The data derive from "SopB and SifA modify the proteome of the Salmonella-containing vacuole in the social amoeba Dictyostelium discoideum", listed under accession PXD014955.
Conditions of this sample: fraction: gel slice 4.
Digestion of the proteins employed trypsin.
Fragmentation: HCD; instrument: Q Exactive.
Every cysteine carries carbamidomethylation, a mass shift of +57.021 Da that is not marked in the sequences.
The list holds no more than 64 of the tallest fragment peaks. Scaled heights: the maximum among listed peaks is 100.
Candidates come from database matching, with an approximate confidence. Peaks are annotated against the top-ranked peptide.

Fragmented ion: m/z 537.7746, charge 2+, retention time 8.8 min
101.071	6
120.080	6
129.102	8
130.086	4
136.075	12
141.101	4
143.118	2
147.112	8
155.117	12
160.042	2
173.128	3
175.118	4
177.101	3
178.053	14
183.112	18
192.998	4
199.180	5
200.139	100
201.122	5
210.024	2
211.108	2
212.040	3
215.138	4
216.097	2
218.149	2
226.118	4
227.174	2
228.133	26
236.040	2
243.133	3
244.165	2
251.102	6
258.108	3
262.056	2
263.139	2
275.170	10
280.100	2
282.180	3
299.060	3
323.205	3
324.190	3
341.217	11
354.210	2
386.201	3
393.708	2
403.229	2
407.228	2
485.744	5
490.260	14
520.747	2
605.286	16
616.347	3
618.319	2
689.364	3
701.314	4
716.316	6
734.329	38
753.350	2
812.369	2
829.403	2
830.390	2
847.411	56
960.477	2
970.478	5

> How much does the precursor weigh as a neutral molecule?
Evaluating 2 × (m/z − 1.00728) gives 1073.535 Da.

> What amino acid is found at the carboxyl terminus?
K, lysine.

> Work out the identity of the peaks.
147.112: y1 +K, 218.149: y2 +A, 275.170: y3 +G, 403.229: y4 +Q, 490.260: y5 +S, 605.286: y6 +D, 734.329: y7 +E, 847.411: y8 +L, 228.133: b2 +NL, 341.217: b3 +L, 129.102: y1-H2O, 130.086: y1-NH3, 201.122: y2-NH3, 386.201: y4-NH3, 716.316: y7-H2O, 829.403: y8-H2O, 830.390: y8-NH3, 211.108: b2-NH3, 323.205: b3-H2O, 324.190: b3-NH3, 200.139: a2, 199.180: int LL-CO, 215.138: int LE-CO, 216.097: int SQ, 227.174: int LL, 243.133: int LE, 101.071: immonium Q

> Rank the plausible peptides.
NLLEDSQGAK
ID confidence: 99%

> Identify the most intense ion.
m/z: 200.139 | Ion: a2 | Description: the first 2 residues (NL), charge 1+, minus CO